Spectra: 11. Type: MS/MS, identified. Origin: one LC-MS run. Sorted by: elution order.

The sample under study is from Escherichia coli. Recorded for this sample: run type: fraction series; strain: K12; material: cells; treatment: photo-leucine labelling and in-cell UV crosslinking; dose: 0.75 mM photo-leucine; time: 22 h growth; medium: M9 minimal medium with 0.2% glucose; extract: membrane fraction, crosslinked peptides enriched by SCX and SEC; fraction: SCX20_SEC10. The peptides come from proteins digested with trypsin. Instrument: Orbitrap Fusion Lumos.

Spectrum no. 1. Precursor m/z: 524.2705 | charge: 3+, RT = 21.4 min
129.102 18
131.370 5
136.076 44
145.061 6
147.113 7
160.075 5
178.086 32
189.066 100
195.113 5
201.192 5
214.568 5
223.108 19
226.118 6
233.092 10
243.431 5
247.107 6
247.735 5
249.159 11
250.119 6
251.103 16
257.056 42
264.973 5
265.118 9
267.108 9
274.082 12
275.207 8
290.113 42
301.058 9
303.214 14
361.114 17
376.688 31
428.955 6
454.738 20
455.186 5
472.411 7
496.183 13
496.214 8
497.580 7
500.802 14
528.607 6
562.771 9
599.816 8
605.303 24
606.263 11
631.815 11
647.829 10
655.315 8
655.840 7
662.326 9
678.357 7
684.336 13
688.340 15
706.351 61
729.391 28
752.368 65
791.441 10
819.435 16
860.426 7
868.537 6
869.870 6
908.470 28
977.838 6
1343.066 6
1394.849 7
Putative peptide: RIYGDTIPGHQADK
Est. probability: 0.90
Close rivals: none in contention
Peak annotations: y(1)-H2O at 129.102, immonium Y at 136.076, y(1) at 147.113, y(7)++ at 376.688, b(5) at 605.303, PGHQAD internal at 606.263, y(6) at 655.315, a(6) at 678.357, b(6)-H2O at 688.340, b(6) at 706.351, y(7) at 752.368, a(7) at 791.441, b(7) at 819.435

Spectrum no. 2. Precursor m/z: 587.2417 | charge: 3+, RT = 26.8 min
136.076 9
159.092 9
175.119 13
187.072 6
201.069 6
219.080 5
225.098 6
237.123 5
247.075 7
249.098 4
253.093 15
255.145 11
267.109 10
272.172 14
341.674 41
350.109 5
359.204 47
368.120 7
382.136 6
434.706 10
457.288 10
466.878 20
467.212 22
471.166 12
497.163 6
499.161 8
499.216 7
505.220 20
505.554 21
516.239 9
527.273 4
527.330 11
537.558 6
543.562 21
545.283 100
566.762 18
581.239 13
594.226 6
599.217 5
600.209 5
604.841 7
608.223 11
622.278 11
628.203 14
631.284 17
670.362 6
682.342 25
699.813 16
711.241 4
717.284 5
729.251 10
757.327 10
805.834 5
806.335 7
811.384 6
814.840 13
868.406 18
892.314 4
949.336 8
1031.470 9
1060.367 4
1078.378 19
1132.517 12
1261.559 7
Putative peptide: MDDHETYGEHWSPR
Est. probability: 0.99
Close rivals: none in contention
Peak annotations: immonium Y at 136.076, immonium W at 159.092, y(1) at 175.119, GE internal at 187.072, a(2) at 219.080, DH-CO internal at 225.098, b(2) at 247.075, HE-H2O internal at 249.098, DH internal at 253.093, y(2)-NH3 at 255.145, HE internal at 267.109, y(2) at 272.172, y(5)++ at 341.674, y(3) at 359.204, DDH internal at 368.120, DHE internal at 382.136, y(7)++ at 434.706, y(11)+++ at 466.878, y(11)+++ 13C at 467.212, a(4) at 471.166, DDHE internal at 497.163, b(4) at 499.161, y(12)+++ at 505.220, y(12)+++ 13C at 505.554, y(8)++ at 516.239, y(4)-H2O at 527.273, y(13)+++ at 543.562, y(4) at 545.283, y(9)++ at 566.762, precursor-H2O+++ at 581.239, b(10)-H2O++ at 599.217, a(5) at 600.209, b(10)++ at 608.223, y(10)-H2O++ at 622.278, b(5) at 628.203, y(10)++ at 631.284, y(5) at 682.342, y(11)++ at 699.813, b(6)-H2O at 711.241, b(6) at 729.251, y(12)++ at 757.327, y(13)-H2O++ at 805.834, y(13)-H2O++ 13C at 806.335, y(6) at 811.384, y(13)++ at 814.840, y(7) at 868.406, b(7) at 892.314, b(8) at 949.336, y(8) at 1031.470, b(9)-H2O at 1060.367, b(9) at 1078.378, y(9) at 1132.517, y(10) at 1261.559

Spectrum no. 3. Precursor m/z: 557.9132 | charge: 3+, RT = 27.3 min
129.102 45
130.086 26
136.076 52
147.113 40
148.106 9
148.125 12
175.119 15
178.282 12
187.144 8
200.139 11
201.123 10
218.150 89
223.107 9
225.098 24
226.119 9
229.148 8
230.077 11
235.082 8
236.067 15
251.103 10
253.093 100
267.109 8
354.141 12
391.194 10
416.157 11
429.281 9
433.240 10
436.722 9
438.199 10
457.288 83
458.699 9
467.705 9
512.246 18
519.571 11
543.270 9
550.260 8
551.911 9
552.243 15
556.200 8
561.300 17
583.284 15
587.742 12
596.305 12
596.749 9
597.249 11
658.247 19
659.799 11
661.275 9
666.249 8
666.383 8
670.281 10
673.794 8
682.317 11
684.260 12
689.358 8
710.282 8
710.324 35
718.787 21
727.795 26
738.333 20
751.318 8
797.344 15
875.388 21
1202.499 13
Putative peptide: DHTSDQLHEEFDAK
Est. probability: 0.99
Close rivals: none in contention
Peak annotations: y(1)-H2O at 129.102, y(1)-NH3 at 130.086, y(1) at 147.113, y(2)-H2O at 200.139, y(2)-NH3 at 201.123, y(2) at 218.150, a(2) at 225.098, b(2)-H2O at 235.082, b(2) at 253.093, HE internal at 267.109, b(3) at 354.141, y(7)++ at 438.199, b(8)-H2O++ at 458.699, b(8)++ at 467.705, y(13)+++ at 519.571, y(9)-NH3++ at 550.260, precursor-H2O+++ at 551.911, precursor-NH3+++ at 552.243, b(5) at 556.200, b(10)-H2O++ at 587.742, b(10)++ at 596.749, b(10)++ 13C at 597.249, y(11)++ at 659.799, b(11)-H2O++ at 661.275, b(6)-H2O at 666.249, b(11)++ at 670.281, b(6) at 684.260, y(12)++ at 710.324, b(12)-H2O++ at 718.787, b(12)++ at 727.795, y(6) at 738.333, b(7) at 797.344, y(7) at 875.388

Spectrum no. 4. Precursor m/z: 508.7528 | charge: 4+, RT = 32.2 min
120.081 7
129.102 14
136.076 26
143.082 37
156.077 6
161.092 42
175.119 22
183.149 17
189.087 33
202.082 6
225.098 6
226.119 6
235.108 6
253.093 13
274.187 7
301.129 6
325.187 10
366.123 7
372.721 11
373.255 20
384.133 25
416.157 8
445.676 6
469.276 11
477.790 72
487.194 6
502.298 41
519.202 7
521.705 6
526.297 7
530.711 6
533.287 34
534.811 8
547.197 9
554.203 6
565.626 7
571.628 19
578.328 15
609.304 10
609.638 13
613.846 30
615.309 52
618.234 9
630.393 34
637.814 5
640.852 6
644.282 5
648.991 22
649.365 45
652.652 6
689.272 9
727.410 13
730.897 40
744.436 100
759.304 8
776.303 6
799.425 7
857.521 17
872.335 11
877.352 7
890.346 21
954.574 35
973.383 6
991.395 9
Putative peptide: STMDHYAASNPLNKEVVR
Est. probability: 0.99
Close rivals: none in contention
Peak annotations: immonium Y at 136.076, AA internal at 143.082, a(2) at 161.092, y(1) at 175.119, b(2) at 189.087, SN internal at 202.082, DH-CO internal at 225.098, YA internal at 235.108, DH internal at 253.093, y(2) at 274.187, HY internal at 301.129, NPL internal at 325.187, y(6)++ at 372.721, y(3) at 373.255, MDH internal at 384.133, DHY internal at 416.157, y(8)-NH3++ at 469.276, y(8)++ at 477.790, DHYA internal at 487.194, y(4) at 502.298, y(9)-NH3++ at 526.297, b(10)-H2O++ at 530.711, y(14)+++ at 533.287, y(9)++ at 534.811, MDHY internal at 547.197, b(5)-H2O at 554.203, y(15)+++ at 571.628, y(10)++ at 578.328, y(11)++ at 613.846, y(16)+++ at 615.309, y(5) at 630.393, y(12)-NH3++ at 640.852, y(17)+++ at 648.991, y(12)++ at 649.365, y(6)-NH3 at 727.410, y(13)++ at 730.897, y(6) at 744.436, y(14)++ at 799.425, y(7) at 857.521, b(8) at 877.352, y(8) at 954.574

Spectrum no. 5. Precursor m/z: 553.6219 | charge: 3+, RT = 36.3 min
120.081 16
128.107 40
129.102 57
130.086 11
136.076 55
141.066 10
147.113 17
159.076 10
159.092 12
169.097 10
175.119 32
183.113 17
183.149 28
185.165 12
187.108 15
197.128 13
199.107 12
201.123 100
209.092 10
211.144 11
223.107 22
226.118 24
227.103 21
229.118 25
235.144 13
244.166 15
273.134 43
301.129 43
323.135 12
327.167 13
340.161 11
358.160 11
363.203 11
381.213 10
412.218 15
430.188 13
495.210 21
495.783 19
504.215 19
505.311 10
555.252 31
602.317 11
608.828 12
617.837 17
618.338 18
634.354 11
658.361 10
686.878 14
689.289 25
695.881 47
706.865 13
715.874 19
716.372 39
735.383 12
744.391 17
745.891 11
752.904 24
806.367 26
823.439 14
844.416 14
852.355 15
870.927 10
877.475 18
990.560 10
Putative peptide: DIDIELHTAGQYKR
Est. probability: 0.90
Close rivals: none in contention
Peak annotations: immonium Y at 136.076, y(1) at 175.119, a(2) at 201.123, b(2) at 229.118, DIE internal at 358.160, y(11)++ at 658.361, y(12)-H2O++ at 706.865, y(12)++ at 715.874, y(7) at 823.439

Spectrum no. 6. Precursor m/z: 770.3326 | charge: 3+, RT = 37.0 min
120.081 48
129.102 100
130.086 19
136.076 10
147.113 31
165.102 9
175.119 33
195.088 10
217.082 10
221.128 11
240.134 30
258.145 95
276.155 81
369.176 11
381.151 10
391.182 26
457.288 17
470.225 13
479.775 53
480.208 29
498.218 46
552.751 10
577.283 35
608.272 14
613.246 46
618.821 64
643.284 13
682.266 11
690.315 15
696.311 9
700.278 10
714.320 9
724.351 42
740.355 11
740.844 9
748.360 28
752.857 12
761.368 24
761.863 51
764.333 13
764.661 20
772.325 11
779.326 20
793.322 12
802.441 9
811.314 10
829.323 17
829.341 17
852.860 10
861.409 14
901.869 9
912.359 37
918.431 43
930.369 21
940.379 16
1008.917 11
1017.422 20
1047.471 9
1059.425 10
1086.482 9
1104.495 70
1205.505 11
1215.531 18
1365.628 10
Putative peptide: [Gln->pyro-Glu]-QEKEDSETFQGEGHFSVDEK
Est. probability: 0.99
Close rivals: none in contention
Peak annotations: immonium F at 120.081, y(1)-H2O at 129.102, y(1)-NH3 at 130.086, y(1) at 147.113, GH internal at 195.088, SE internal at 217.082, y(2)-H2O at 258.145, y(2) at 276.155, b(3) at 369.176, GEGH internal at 381.151, y(3) at 391.182, a(4) at 470.225, b(4)-H2O at 480.208, b(4) at 498.218, y(10)++ at 552.751, y(5) at 577.283, y(11)-NH3++ at 608.272, b(5) at 613.246, b(6)-H2O at 682.266, y(12)++ at 690.315, b(6) at 700.278, y(6) at 724.351, y(13)++ at 740.844, precursor-H2O+++ at 764.333, precursor-NH3+++ at 764.661, b(14)++ at 793.322, b(7)-H2O at 811.314, b(7) at 829.323, y(7) at 861.409, b(8)-H2O at 912.359, y(8) at 918.431, b(8) at 930.369, b(18)-NH3++ at 1008.917, b(18)++ at 1017.422, y(9) at 1047.471, b(9)-H2O at 1059.425, y(10)-H2O at 1086.482, y(10) at 1104.495, b(10) at 1205.505, y(11)-NH3 at 1215.531

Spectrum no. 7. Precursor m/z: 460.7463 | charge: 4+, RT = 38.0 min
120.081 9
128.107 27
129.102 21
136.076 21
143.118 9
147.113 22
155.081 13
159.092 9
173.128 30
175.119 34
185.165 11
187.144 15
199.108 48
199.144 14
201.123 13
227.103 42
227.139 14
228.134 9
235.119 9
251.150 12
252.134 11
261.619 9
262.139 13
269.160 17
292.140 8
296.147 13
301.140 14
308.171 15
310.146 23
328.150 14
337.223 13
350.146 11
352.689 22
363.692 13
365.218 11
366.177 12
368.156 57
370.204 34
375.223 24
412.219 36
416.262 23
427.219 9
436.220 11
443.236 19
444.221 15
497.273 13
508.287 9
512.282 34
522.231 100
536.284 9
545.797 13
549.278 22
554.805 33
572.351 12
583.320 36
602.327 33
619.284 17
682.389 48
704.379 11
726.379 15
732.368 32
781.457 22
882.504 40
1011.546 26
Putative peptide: TEHPGPLPETVVAHLDK
Est. probability: 0.99
Close rivals: none in contention
Peak annotations: y(1)-H2O at 129.102, y(1) at 147.113, PG internal at 155.081, TV-CO internal at 173.128, PE-CO internal at 199.108, VV internal at 199.144, TV internal at 201.123, PE internal at 227.103, y(6)+++ at 228.134, HP internal at 235.119, HL internal at 251.150, PGP internal at 252.134, b(5)++ at 261.619, y(2) at 262.139, HPG internal at 292.140, b(6)-H2O++ at 301.140, VAH internal at 308.171, b(6)++ at 310.146, PET internal at 328.150, b(3)-H2O at 350.146, PGPL internal at 365.218, HLD internal at 366.177, b(3) at 368.156, y(10)+++ at 370.204, y(3) at 375.223, PETV internal at 427.219, y(9)-H2O++ at 497.273, y(4) at 512.282, b(5) at 522.231, y(10)-H2O++ at 545.797, y(10)++ at 554.805, y(5) at 583.320, b(6) at 619.284, y(6) at 682.389, b(7) at 732.368, y(7) at 781.457, y(8) at 882.504, y(9) at 1011.546

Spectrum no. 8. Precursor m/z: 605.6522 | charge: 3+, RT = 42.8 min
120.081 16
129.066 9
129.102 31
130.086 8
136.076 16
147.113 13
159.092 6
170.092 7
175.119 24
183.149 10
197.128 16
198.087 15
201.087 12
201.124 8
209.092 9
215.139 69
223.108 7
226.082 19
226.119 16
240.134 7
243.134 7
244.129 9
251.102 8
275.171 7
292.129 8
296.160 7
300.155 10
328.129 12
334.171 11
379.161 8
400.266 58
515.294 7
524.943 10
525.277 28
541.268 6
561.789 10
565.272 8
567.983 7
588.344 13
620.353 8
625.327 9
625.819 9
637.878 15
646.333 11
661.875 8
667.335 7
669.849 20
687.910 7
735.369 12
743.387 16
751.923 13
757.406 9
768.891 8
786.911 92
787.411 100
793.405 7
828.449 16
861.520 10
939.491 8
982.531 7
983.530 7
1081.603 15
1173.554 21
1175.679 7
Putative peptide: EIPMRPGQLFMDPKR
Est. probability: 0.90
Close rivals: none in contention
Peak annotations: immonium F at 120.081, y(1) at 175.119, a(2) at 215.139, b(2) at 243.134, y(3) at 400.266, y(4) at 515.294, y(13)+++ at 524.943, y(5) at 646.333, PMRPGQ internal at 667.335, y(13)++ at 786.911, y(13)++ 13C at 787.411, y(6) at 793.405

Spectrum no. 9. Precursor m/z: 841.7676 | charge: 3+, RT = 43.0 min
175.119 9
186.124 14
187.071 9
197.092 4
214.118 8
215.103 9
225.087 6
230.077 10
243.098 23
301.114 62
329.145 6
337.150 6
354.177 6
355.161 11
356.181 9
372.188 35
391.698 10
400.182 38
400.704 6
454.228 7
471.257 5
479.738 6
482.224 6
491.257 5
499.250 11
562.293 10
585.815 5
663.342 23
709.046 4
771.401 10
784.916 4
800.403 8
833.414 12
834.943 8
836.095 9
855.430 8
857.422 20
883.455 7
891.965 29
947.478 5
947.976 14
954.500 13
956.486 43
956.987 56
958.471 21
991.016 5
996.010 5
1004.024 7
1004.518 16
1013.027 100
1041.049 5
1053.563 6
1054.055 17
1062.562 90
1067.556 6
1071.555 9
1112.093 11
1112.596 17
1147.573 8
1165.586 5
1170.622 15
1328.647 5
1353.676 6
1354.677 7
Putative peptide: ADNVVLENGGRLDVLTGHTATNTR
Est. probability: 0.99
Close rivals: none in contention
Peak annotations: y(1) at 175.119, NV-CO internal at 186.124, b(2) at 187.071, NV internal at 214.118, DV internal at 215.103, DN internal at 230.077, b(3) at 301.114, DNV internal at 329.145, a(4) at 372.188, y(7)-H2O++ at 391.698, b(4) at 400.182, y(7)++ at 400.704, a(5) at 471.257, y(9)++ at 479.738, b(5)-NH3 at 482.224, y(4) at 491.257, b(5) at 499.250, y(5) at 562.293, y(11)++ at 585.815, y(6) at 663.342, y(7) at 800.403, y(16)++ at 834.943, precursor-NH3+++ at 836.095, y(8) at 857.422, y(17)-NH3++ at 883.455, y(17)++ at 891.965, y(18)-H2O++ at 947.478, y(18)-NH3++ at 947.976, y(18)++ at 956.486, y(18)++ 13C at 956.987, y(9) at 958.471, y(19)-H2O++ at 1004.024, y(19)-NH3++ at 1004.518, y(19)++ at 1013.027, y(20)-NH3++ at 1054.055, y(20)++ at 1062.562, b(21)++ at 1067.556, y(10) at 1071.555, y(21)++ at 1112.093, y(21)++ 13C at 1112.596, y(11) at 1170.622, b(13) at 1353.676, b(13) 13C at 1354.677

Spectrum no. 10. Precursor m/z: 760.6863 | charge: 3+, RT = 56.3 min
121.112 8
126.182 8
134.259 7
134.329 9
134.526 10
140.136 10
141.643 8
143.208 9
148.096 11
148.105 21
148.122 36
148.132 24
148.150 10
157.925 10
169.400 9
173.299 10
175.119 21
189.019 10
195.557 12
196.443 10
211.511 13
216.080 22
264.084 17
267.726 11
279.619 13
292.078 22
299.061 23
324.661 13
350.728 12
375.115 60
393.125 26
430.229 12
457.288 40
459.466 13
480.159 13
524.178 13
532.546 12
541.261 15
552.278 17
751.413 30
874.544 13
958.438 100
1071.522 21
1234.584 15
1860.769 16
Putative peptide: C[Carbamidomethyl]MTIPSDQLYLPGHDYVDR
Est. probability: 0.90
Close rivals: none in contention
Peak annotations: y(1) at 175.119, a(2) at 264.084, b(2) at 292.078, b(3)-H2O at 375.115, b(3) at 393.125, PSDQL internal at 541.261, y(4) at 552.278, y(8) at 958.438, y(9) at 1071.522, y(10) at 1234.584

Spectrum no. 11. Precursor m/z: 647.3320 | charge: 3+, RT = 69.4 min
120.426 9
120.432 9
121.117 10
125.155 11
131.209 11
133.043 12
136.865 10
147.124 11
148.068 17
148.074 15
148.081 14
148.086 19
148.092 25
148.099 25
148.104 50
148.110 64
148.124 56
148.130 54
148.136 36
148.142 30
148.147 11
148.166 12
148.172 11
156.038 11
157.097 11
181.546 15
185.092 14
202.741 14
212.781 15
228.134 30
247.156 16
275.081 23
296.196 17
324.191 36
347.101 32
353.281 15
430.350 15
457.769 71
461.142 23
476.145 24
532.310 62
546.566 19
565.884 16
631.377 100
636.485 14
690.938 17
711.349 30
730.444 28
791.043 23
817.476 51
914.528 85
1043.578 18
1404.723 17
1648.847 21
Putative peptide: [Gln->pyro-Glu]-QIVLNC[Carbamidomethyl]GEEPSVVANTVK
Est. probability: 0.90
Close rivals: none in contention
Peak annotations: immonium C(cam) at 133.043, a(3) at 296.196, b(3) at 324.191, C[Carbamidomethyl]GE internal at 347.101, y(9)++ at 457.769, NC[Carbamidomethyl]GE internal at 461.142, C[Carbamidomethyl]GEE internal at 476.145, y(5) at 532.310, y(6) at 631.377, b(6) at 711.349, y(7) at 730.444, y(8) at 817.476, y(9) at 914.528, y(10) at 1043.578